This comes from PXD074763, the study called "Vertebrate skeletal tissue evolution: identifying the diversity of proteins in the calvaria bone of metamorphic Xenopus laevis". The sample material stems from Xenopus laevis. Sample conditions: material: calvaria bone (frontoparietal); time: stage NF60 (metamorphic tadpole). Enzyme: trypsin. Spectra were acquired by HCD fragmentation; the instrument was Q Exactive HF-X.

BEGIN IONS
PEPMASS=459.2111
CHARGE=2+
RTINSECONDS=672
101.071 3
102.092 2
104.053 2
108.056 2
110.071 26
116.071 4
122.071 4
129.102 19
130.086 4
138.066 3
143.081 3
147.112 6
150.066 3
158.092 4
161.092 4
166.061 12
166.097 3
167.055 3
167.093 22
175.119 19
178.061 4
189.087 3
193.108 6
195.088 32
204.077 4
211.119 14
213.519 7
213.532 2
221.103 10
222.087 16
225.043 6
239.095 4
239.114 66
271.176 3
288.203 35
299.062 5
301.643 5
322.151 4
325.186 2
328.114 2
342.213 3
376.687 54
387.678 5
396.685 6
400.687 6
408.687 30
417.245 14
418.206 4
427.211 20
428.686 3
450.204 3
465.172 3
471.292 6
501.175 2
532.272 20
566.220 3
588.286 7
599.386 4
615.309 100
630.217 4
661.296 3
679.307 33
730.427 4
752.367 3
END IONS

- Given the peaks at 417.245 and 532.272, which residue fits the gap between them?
  The residue mass of aspartate (D) is 115.027, which matches the gap of 115.027.

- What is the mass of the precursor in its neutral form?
  The neutral mass is 916.408 Da, from (m/z − 1.00728) × 2.

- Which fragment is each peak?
    104.053 immonium M
  110.071 immonium H
  158.092 y1-NH3
  175.119 y1
  211.119 a2
  221.103 b2-H2O
  239.114 b2
  271.176 y2-NH3
  288.203 y2
  322.151 b3-CH4SO
  376.687 y6-CH4SO^2
  408.687 y6^2
  417.245 y3
  427.211 precursor-CH4SO^2
  450.204 precursor-H2O^2
  501.175 b4
  532.272 y4
  566.220 b5-CH4SO
  615.309 y5-CH4SO
  630.217 b5
  661.296 y5-H2O
  679.307 y5
  752.367 y6-CH4SO

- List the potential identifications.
  THM(ox)DEIR
Match confidence: secure, 99%

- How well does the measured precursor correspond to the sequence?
  Theoretical m/z 459.2109; mass error +0.4 ppm.